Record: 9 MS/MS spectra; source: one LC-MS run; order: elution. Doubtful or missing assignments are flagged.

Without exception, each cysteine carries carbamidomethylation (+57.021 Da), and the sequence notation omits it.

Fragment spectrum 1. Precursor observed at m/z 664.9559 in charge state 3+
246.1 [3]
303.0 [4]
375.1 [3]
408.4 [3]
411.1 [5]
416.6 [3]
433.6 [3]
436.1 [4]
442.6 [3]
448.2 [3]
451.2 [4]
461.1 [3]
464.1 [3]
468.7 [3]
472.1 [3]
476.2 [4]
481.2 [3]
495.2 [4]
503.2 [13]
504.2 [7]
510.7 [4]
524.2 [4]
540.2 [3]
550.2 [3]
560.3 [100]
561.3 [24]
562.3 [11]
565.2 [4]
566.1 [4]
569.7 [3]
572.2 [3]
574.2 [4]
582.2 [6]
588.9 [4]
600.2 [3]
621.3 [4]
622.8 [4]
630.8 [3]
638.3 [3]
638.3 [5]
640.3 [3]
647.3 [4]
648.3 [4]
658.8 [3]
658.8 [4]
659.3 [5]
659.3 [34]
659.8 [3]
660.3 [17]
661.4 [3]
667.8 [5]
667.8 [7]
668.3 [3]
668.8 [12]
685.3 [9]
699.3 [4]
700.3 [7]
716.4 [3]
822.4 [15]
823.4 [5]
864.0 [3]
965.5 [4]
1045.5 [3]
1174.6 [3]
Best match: unassigned
Measured neutral mass: 1991.846 Da

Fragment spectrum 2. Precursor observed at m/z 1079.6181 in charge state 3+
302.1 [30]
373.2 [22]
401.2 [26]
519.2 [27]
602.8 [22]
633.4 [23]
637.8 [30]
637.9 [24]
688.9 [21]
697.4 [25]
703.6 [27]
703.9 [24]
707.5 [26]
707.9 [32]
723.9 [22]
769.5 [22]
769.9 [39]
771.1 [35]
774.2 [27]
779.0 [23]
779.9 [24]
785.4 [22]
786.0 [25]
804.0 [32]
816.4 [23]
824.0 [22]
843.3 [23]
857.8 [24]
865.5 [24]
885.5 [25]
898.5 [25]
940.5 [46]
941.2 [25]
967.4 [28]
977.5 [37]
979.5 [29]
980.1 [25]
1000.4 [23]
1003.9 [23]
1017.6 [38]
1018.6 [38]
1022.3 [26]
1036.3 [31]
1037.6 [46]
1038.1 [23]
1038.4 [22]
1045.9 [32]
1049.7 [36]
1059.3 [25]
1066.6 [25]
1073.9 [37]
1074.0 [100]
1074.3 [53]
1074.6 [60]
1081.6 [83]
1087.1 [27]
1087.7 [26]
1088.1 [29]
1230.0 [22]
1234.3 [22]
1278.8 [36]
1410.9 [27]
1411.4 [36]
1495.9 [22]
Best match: IISRGANFLTQILLRPGASDLTGSFRLYR via the M+1 peak
Certainty: tentative, 40%
Other contenders: LAPQAERALVLELAKQQILDGLHLTSRPR, doubtful, 20%; IISRGAN[+0.9840]FLTQILLRPGASDLTGSFRLYR, doubtful, 5%
Measured neutral mass: 3235.832 Da (M+1 peak)
Identified fragments (top candidate): 898.5 is y7, 1410.9 is b13-NH3

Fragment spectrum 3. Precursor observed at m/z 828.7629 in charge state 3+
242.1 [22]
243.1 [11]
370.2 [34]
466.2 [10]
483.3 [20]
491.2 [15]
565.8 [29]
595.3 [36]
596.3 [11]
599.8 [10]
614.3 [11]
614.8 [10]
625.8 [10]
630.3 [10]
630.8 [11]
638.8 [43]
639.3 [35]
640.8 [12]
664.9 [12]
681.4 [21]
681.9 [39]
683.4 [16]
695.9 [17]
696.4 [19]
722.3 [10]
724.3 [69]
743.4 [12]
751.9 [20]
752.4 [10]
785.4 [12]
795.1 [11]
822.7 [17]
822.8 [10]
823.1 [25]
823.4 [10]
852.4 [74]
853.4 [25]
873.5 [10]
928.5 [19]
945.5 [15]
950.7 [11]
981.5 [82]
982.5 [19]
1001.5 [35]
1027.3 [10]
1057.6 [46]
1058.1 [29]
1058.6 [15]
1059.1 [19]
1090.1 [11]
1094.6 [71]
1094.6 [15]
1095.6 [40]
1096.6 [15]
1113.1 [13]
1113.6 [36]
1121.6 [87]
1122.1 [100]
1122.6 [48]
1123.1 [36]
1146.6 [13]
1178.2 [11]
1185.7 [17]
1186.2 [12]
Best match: FTCITDTPEIVLAKNNALTM[+15.9949]SK via the M+1 peak
Certainty: tentative, 60%
Other contenders: none
Measured neutral mass: 2483.267 Da (M+1 peak)
Identified fragments: 595.3 is y5, 823.1 is y15++, 873.5 is y16++ +T, 981.5 is y18++ +TD, 639.3 is b11++, 695.9 is b12++ +L, 852.4 is b15++ +AKN, 1001.5 is b18++ +NAL, 596.3 is y5 iso1

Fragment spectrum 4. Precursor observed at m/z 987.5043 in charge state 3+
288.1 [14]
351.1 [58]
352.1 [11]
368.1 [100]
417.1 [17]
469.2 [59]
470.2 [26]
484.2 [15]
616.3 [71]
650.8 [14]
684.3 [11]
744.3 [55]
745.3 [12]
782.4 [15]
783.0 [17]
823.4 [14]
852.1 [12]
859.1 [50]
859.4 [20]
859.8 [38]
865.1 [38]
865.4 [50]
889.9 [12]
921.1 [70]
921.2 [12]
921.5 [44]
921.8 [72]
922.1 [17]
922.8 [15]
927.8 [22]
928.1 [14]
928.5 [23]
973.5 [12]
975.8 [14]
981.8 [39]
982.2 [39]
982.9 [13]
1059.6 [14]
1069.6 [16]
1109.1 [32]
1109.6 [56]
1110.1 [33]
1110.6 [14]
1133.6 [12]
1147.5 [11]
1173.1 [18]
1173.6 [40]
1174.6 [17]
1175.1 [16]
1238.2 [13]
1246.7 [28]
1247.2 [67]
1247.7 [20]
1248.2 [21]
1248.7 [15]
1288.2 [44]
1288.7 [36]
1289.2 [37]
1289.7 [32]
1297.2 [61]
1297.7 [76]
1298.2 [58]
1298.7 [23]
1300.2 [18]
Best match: EKLGVSCEVIDLRTIIPWDVDTICK via the M+1 peak
Certainty: tentative, 40%
Other contenders: EATDAIGHLDRQQREDITQSAQHALR via the M+1 peak, doubtful, 5%
Different peptides fit this precursor.
Measured neutral mass: 2959.491 Da (M+1 peak)
Identified fragments (top candidate): 1133.6 is y9, 1246.7 is y10 +I, 865.4 is y14++, 1173.6 is y19++, 783.0 is y19+++

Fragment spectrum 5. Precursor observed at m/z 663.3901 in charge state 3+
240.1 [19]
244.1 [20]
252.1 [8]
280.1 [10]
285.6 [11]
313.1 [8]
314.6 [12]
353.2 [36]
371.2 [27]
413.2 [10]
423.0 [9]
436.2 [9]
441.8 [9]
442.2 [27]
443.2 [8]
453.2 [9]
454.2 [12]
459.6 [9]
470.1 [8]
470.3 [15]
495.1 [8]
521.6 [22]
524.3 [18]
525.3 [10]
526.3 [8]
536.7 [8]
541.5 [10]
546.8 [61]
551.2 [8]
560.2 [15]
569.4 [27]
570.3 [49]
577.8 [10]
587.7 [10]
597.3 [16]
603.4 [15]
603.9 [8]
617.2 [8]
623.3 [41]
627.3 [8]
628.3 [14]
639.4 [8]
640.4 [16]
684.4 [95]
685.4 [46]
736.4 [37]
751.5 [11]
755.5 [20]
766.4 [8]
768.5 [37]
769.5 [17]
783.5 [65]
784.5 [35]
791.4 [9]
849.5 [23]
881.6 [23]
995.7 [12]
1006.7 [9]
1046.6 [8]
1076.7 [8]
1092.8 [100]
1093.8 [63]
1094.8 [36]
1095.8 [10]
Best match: no confident match
Measured neutral mass: 1987.148 Da

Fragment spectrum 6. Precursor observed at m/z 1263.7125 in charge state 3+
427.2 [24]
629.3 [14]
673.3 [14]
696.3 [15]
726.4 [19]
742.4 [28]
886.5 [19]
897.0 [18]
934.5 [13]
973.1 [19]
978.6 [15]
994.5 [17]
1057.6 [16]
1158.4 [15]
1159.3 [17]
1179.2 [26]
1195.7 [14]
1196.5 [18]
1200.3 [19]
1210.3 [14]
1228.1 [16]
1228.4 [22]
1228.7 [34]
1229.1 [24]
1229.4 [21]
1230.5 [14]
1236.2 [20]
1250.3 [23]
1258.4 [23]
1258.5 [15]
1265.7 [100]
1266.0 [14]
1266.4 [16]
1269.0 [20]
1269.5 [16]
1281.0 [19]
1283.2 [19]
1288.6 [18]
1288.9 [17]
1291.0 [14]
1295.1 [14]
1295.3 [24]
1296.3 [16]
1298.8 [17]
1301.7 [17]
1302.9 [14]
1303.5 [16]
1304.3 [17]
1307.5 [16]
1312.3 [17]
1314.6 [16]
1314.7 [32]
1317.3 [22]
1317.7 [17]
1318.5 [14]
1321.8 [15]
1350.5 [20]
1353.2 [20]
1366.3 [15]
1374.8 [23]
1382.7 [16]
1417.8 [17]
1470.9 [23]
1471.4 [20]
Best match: unassigned
Measured neutral mass: 3788.116 Da

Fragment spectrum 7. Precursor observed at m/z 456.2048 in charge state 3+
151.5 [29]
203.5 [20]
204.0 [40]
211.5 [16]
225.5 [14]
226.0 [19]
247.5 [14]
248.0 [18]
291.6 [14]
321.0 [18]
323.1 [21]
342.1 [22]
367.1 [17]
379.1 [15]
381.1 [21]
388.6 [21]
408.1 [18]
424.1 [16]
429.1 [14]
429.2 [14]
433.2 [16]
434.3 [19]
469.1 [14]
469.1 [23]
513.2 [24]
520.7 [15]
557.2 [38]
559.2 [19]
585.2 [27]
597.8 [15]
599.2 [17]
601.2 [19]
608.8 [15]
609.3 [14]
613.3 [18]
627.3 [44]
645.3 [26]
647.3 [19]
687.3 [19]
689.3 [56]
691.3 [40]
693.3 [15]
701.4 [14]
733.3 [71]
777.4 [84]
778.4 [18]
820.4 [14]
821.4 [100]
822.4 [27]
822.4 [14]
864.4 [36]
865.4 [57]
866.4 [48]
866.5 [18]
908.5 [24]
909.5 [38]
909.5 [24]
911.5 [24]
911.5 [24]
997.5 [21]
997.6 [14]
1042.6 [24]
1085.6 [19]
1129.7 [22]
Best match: unassigned
Measured neutral mass: 1365.593 Da

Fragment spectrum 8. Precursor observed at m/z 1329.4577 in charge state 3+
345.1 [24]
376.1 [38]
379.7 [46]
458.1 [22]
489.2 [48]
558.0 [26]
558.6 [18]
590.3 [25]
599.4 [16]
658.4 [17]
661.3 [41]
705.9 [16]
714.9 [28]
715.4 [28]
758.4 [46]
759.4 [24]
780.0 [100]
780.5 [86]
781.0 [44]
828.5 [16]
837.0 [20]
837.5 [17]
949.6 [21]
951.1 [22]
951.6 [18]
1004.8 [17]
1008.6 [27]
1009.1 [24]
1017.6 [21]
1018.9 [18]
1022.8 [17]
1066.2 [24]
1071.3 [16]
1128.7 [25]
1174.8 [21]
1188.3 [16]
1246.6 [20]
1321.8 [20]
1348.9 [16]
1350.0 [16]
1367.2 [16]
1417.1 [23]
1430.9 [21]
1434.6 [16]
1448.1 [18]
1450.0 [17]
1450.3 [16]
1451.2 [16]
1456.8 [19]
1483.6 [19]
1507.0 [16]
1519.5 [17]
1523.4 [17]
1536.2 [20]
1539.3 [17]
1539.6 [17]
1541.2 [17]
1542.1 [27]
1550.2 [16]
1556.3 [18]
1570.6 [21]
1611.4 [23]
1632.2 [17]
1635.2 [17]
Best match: VSIPM[+15.9949]VRILAPVLVLLSLLSAAGLIAFCSHLLLWRK
Certainty: tentative, 60%
Other contenders: none
Measured neutral mass: 3985.351 Da
Identified fragments: 489.2 is y3 +WRK, 715.4 is y5 +LL, 828.5 is y6 +L, 1430.9 is y11, 1022.8 is b19++, 1066.2 is b20++ +S, 1008.6 is b9-NH3

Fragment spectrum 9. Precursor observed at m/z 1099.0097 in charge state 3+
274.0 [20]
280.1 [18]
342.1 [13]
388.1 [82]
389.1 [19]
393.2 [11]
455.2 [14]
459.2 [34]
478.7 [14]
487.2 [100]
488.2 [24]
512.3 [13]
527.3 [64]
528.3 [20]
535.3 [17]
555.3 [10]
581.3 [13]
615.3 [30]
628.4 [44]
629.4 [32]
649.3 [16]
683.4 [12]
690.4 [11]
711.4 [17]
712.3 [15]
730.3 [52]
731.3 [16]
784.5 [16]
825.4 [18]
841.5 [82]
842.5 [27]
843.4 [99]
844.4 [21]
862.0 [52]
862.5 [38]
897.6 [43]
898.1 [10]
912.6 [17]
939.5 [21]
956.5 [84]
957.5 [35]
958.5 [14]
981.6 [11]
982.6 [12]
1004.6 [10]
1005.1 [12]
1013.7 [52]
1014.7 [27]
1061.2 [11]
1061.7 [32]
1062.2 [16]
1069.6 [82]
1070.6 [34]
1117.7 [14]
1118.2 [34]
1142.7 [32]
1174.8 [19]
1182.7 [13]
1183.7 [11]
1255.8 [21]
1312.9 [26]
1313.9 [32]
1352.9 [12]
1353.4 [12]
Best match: CSGGCGGGCGGGCGGGCGGGCGGCGGGCGSYTTCR
Certainty: tentative, 60%
Other contenders: none
Measured neutral mass: 3294.007 Da
Identified fragments: 1004.6 is y8, 1061.7 is y9 +G, 862.0 is y17++, 1117.7 is b26++, 683.4 is y5-NH3

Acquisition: Material from Homo sapiens was analysed. Conditions of this sample: strain: FreeStyle 293-F; material: cells; treatment: vehicle (DMSO); time: 10 min. Digested with trypsin. Fragments were measured at unit resolution, so match them within 0.5 m/z.